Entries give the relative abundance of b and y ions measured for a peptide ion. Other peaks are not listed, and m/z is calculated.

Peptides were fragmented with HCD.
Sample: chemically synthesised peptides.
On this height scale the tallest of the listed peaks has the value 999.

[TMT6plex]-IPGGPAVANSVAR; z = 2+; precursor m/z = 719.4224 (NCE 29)
175.119;30 y1,
343.254;619 b1,
548.299;90 y12++,
554.350;20 b4,
617.337;30 y6,
716.405;10 y7,
722.440;10 b6,
821.508;20 b7,
884.495;30 y9,
892.545;10 b8,
941.516;20 y10,
998.538;40 y11,
1095.591;999 y12,
1263.726;20 b12

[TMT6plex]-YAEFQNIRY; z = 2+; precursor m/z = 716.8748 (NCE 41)
182.081;10 y1,
338.182;80 y2,
393.234;340 b1,
451.266;60 y3,
464.271;320 b2,
565.309;210 y4,
593.313;999 b3,
626.338;20 b8++,
693.368;30 y5,
740.382;390 b4,
840.436;260 y6,
868.440;300 b5,
969.479;50 y7,
982.483;220 b6,
1040.516;210 y8

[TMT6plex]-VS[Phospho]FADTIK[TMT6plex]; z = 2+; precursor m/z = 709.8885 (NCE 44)
329.239;350 b1,
376.276;999 y1,
489.360;170 y2,
590.407;370 y3,
705.434;160 y4,
776.472;160 y5,
923.540;80 y6

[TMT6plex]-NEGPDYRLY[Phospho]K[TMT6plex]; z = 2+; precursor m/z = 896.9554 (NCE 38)
344.213;330 b1,
376.276;460 y1,
473.256;450 b2,
526.281;400 y5++,
530.277;140 b3,
619.305;140 y2,
632.320;70 y7++,
660.831;240 y8++,
725.352;60 y9++,
732.389;230 y3,
742.357;999 b5,
905.420;70 b6,
1051.554;619 y5,
1061.521;50 b7

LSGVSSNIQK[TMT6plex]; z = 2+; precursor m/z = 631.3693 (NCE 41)
201.123;180 b2,
258.145;140 b3,
357.213;20 b4,
376.276;749 y1,
444.245;10 b5,
504.334;999 y2,
617.418;370 y3,
645.320;10 b7,
731.461;190 y4,
818.493;240 y5,
905.525;390 y6,
1004.594;20 y7,
1061.615;30 y8,
1148.647;10 y9

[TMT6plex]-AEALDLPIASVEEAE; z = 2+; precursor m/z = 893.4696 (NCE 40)
148.060;70 y1,
219.098;60 y2,
301.207;40 b1,
430.250;100 b2,
501.287;130 b3,
614.371;90 b4,
729.398;999 b5,
842.482;719 b6,
939.535;50 b7,
1052.619;40 b8,
1123.656;10 b9

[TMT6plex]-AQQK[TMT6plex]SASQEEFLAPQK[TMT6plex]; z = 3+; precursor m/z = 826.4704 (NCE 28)
301.197;180 y3++,
336.716;20 y4++,
376.276;340 y1,
429.266;50 b2,
457.795;50 b4++,
501.311;50 b5++,
504.334;110 y2,
536.829;110 b6++,
557.324;50 b3,
580.345;90 b7++,
601.387;999 y3,
644.375;190 b8++,
672.424;360 y4,
703.380;10 y10++,
708.896;330 b9++,
773.417;789 b10++,
785.508;110 y5,
846.951;470 b11++,
903.494;280 b12++,
914.582;30 b4,
932.577;90 y6,
939.012;180 b13++,
1001.614;20 b5,
1061.619;50 y7,
1072.651;30 b6,
1089.102;20 y15++,
1190.662;30 y8,
1405.752;30 y10,
1416.785;30 b9,
1545.827;40 b10,
1563.822;20 y12,
1692.896;20 b11,
1805.980;30 b12,
1877.017;20 b13

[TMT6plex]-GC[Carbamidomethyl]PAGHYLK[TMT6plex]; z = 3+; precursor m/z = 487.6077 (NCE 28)
376.276;350 y1,
395.245;270 y4++,
405.200;999 b6++,
423.755;90 y5++,
447.222;150 b2,
486.732;509 b7++,
489.360;869 y2,
507.800;40 y7++,
543.274;90 b8++,
544.275;20 b3,
615.312;160 b4,
652.423;729 y3,
672.334;619 b5,
789.482;20 y4,
809.393;50 b6,
846.503;40 y5,
917.541;10 y6

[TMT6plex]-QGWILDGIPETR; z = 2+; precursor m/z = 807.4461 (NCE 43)
175.119;559 y1,
276.167;999 y2,
358.229;519 b1,
405.209;20 y3,
415.250;460 b2,
502.262;310 y4,
601.330;490 b3,
615.346;30 y5,
672.367;809 y6,
714.414;220 b4,
787.394;40 y7,
827.498;50 b5,
900.479;40 y8,
942.525;150 b6,
999.546;120 b7,
1013.563;20 y9,
1112.630;20 b8,
1256.663;30 y11

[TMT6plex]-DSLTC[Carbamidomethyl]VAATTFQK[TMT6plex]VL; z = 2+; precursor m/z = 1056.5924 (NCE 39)
345.197;999 b1,
432.229;839 b2,
545.313;679 b3,
588.428;290 y3,
646.361;549 b4,
716.487;320 y4,
806.392;879 b5,
863.555;270 y5,
905.460;350 b6,
941.511;280 b13++,
976.497;639 b7,
1047.534;430 b8,
1065.651;350 y7,
1136.688;250 y8,
1207.725;360 y9

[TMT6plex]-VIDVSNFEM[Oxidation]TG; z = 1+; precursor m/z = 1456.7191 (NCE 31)
329.239;320 b1,
442.323;230 b2,
557.350;999 b3,
656.418;430 b4,
743.450;290 b5,
857.493;360 b6,
1004.561;300 b7,
1133.604;350 b8,
1280.639;40 b9,
1381.687;30 b10

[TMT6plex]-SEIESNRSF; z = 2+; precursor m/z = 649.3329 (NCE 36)
166.086;190 y1,
253.118;220 y2,
317.202;250 b1,
409.219;70 y3,
446.245;749 b2,
523.277;759 b7++,
559.329;619 b3,
566.793;250 b8++,
610.294;539 y5,
688.371;999 b4,
739.337;180 y6,
775.404;320 b5,
852.421;340 y7,
889.446;270 b6,
981.464;160 y8

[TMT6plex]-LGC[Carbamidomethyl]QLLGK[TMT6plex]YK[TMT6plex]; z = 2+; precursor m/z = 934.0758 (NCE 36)
343.254;539 b1,
376.276;999 y1,
539.339;190 y2,
560.306;230 b3,
664.910;240 b8++,
688.365;420 b4,
746.442;260 b9++,
801.449;559 b5,
896.597;230 y3,
914.533;450 b6,
953.618;829 y4,
1066.703;609 y5,
1179.786;260 y6,
1524.897;320 y9